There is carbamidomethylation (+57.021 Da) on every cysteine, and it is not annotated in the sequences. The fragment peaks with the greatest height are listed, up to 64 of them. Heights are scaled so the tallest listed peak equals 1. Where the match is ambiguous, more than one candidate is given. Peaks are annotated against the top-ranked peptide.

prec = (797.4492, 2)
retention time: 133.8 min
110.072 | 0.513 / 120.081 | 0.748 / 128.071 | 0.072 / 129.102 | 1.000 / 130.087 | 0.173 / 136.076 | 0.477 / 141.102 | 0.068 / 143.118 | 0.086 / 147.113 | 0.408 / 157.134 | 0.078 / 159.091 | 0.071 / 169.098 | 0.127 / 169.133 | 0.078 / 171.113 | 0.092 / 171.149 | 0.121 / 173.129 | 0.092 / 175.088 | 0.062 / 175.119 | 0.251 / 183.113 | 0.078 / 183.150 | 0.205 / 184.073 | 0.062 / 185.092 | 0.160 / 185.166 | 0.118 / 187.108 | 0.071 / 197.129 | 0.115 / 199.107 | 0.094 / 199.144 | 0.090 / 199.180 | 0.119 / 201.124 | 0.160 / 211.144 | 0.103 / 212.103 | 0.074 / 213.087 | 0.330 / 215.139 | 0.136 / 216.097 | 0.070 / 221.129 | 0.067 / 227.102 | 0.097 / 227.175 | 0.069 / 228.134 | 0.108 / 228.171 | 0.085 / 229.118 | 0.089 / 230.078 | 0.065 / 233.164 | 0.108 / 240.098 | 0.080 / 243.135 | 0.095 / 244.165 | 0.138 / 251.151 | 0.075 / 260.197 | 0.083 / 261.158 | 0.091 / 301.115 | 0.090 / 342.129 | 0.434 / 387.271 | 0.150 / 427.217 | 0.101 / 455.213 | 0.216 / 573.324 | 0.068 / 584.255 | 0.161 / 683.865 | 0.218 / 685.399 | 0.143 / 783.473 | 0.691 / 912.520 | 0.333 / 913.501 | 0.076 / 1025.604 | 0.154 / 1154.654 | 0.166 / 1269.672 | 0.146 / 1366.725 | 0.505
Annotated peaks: 175.119 = y1, 387.271 = y3, 783.473 = y7, 912.520 = y8, 1025.604 = y9, 1154.654 = y10, 1269.672 = y11, 1366.725 = y12, 683.865 = y12^2, 228.171 = b2, 211.144 = b2-NH3, 342.129 = int(PDE), 455.213 = int(PDEI), 584.255 = int(PDEIE)
Sequence: KVPDEIEPLADVLR
Reliability: 0.99
Chemical formula: C71H120N18O23
Intensity explained: 32%
Backbone bonds with an ion: 8 of 13
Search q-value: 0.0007
Protein's organism: Caenorhabditis elegans

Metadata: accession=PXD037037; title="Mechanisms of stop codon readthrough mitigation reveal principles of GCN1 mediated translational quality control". Organisms in this study: Caenorhabditis elegans and Homo sapiens. The digesting enzyme was trypsin. Run on Q Exactive HF, fragmented with HCD.